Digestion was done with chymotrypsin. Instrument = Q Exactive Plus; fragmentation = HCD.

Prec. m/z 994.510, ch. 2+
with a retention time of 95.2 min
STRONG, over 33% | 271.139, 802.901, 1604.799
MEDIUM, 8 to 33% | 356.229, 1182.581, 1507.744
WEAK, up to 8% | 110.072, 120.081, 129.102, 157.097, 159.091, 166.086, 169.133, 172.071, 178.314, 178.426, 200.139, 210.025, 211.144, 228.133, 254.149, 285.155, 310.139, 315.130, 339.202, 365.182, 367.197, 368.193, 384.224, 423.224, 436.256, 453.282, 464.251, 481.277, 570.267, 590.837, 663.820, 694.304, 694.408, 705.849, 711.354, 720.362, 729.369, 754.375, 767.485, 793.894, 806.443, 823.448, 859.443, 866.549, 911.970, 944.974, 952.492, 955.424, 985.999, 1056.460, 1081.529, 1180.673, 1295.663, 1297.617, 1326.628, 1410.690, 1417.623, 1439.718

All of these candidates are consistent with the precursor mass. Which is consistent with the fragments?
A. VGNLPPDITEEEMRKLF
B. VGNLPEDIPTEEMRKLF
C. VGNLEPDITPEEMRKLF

A

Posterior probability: 99%
Fragment annotation:
802.901  y13++
271.139  b3
1604.799  y13
356.229  a4
1507.744  y12
1182.581  y9
384.224  b4
754.375  y12++
1295.663  y10
310.139  internal PPD
793.894  y13-H2O++
481.277  b5
1410.690  y11
911.970  b16++
129.102  a2
285.155  internal GNL
453.282  a5
694.408  y5
200.139  internal NL-CO
859.443  y14++
120.081  Imm-F
985.999  precursor-NH3++
1081.529  y8
952.492  y7
823.448  y6
423.224  internal LPPD
157.097  b2
228.133  internal NL
464.251  b5-NH3
944.974  y16++
367.197  b4-NH3
806.443  b8
166.086  y1
211.144  internal LP
705.849  y11++
172.071  internal GN